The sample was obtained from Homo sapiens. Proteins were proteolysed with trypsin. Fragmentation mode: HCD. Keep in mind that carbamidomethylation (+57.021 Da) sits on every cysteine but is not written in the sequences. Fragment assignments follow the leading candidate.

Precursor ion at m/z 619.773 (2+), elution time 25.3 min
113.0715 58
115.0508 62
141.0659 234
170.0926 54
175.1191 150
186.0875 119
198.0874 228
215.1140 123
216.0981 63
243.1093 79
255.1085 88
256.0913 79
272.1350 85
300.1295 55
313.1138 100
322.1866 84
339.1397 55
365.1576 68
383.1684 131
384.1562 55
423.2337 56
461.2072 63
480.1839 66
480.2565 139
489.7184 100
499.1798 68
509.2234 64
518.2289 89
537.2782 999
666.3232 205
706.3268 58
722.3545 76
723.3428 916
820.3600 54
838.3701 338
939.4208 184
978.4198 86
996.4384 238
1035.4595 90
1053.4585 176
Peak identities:
y1 +R	175.12
y2 +F	322.19
y3 +T	423.23
y4 +G	480.26
y5 +G	537.28
y6 +Q[Deamidated]	666.32
y7 +G	723.34
y8 +D	838.37
y9 +T	939.42
y10 +G	996.44
y11 +G	1053.46
b2 +GG	115.05
b3 +A	186.09
b4 +G	243.11
b5 +G	300.13
y8-18	820.36
y9-18^2	461.21
y10-18	978.42
y10-18^2	489.72
y11-18	1035.46
y11-18^2	518.23
b6-18	383.17
a4	215.11
a5	272.14
internal GGT-18	198.09
internal GGT	216.10
Top hit: GGAGGTDGQ[Deamidated]GGTFR (99%)
PTMs: deamidation on Q9 | Molecular formula: C49H75N17O21 | Explained intensity: 81% | Bonds covered: 12 of 13 | Source protein: DnaJ homolog subfamily B member 4 (DNAJB4, Q9UDY4) | Location: 74-87 | Measured neutral mass: 1237.531 Da | Residues whose order the peaks leave open: none